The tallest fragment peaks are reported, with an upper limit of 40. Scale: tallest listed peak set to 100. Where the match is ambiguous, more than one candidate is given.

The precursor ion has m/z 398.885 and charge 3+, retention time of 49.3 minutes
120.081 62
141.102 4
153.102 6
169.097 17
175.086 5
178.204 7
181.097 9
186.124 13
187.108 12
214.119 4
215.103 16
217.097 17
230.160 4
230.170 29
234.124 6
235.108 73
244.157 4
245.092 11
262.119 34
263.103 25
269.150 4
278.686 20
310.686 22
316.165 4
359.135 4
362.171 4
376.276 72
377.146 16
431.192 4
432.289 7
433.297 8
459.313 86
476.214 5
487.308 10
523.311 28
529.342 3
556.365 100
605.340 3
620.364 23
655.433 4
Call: VDFNVPM[Oxidation]K[TMT6plex] 0.99
Modified residues: oxidation on M7 and a TMT 6/10/11-plex tag on K8 | Elemental formula: C51[13C]4H88N11[15N]O15S | Theoretical neutral mass: 1193.6317 Da | Explained intensity: 64% | Cleavages seen: 6 of 7 | Observed mass: 1193.633 Da | Order not fixed by the main ion series: V1-D2
Assigned peaks:
m/z 556.365: y(3)-CH4SO
m/z 459.313: y(2)-CH4SO
m/z 376.276: y(1)
m/z 120.081: F immonium
m/z 230.170: cleaved tag
m/z 523.311: y(2)
m/z 620.364: y(3)
m/z 310.686: y(3)++
m/z 278.686: y(3)-CH4SO++
m/z 377.146: int(DFN)
m/z 215.103: b(2)
m/z 187.108: a(2)
m/z 476.214: b(4)
m/z 362.171: b(3)
m/z 655.433: y(4)-CH4SO

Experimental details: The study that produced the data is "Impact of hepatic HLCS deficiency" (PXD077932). Sample: Mus musculus. Sample details: run type: fraction series; material: liver; genotype: Hlcs floxed; time: 24 h fasted; tmt mix: eGFP-injected control and iCre-injected Hlcs liver knockout; fraction: 15. Proteins were digested with trypsin. Acquired on Orbitrap Fusion Lumos with HCD.